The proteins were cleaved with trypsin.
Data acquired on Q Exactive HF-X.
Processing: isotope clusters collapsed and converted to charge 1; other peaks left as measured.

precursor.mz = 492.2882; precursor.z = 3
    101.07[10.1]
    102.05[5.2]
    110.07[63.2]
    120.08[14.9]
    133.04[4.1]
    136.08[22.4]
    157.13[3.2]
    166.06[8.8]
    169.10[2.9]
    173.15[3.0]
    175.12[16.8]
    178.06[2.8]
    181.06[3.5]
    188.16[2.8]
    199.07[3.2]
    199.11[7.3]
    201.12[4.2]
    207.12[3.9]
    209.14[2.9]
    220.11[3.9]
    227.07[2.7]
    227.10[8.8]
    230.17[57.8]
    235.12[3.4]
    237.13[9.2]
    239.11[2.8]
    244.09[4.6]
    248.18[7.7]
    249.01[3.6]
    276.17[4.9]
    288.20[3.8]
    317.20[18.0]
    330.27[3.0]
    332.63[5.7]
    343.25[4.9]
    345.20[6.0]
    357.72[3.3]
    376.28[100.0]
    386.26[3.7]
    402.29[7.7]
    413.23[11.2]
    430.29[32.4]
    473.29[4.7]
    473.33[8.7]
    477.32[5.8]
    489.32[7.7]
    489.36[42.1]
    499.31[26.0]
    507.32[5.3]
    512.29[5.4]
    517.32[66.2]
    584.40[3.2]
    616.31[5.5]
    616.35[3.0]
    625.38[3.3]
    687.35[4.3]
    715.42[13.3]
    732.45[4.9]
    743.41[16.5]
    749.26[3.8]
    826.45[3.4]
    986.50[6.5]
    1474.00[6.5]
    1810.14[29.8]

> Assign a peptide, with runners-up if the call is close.
[TMT6plex]-SLSPEQDIK[TMT6plex] [confident, 99%]

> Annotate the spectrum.
- 101.07: imm Q
- 102.05: imm E
- 199.11: internal PE-CO
- 201.12: internal LS
- 227.10: internal PE
- 230.17: whole tag
- 244.09: internal QD
- 317.20: b1
- 357.72: y4-H2O 2+
- 376.28: y1
- 402.29: a2
- 430.29: b2
- 489.32: a3
- 489.36: y2
- 499.31: b3-H2O
- 517.32: b3
- 715.42: y4-NH3
- 732.45: y4
- 743.41: b5
- 986.50: b7

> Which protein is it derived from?
Acyl-coenzyme A thioesterase 9, mitochondrial (ACOT9, Q9Y305), residues 158 to 166.